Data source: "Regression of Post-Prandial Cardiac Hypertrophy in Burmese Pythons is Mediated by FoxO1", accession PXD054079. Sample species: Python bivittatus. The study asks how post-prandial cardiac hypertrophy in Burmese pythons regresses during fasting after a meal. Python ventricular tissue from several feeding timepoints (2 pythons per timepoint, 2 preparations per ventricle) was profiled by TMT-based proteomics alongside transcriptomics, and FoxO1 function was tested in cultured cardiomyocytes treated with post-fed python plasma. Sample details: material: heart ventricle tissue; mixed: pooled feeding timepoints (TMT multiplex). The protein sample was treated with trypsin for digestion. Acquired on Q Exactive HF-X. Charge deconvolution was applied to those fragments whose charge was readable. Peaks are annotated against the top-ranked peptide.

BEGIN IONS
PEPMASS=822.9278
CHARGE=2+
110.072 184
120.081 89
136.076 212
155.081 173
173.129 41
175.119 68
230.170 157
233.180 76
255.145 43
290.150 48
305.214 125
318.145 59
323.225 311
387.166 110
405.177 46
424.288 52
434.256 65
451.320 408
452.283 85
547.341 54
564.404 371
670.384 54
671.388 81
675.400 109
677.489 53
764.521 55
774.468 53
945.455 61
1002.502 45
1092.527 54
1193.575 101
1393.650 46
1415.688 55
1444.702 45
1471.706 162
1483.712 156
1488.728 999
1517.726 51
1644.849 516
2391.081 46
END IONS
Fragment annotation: 175.12 y_1 +R, 945.46 y_9, 1092.53 y_10 +F, 1193.58 y_11 +T, 452.28 b_1 +(+304.21)-F, 1002.50 b_6, 255.15 y_2-NH3, 424.29 a_1, 1644.85 parent, 120.08 immonium F, 305.21 cleaved tag
Assignment: (+304.21)-FTFGMNVNTGPR (confidence 90%)
PTMs: a TMTpro tag on the N-terminus | Error: -0.2 ppm | Matched intensity: 22% | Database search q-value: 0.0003 | Protein: Amine oxidase (LOC103052671, A0A9F2NB53) | Protein positions: 330-341 | Measured neutral mass: 1643.841 Da | Residues whose order the peaks leave open: G4-N6, V7-P11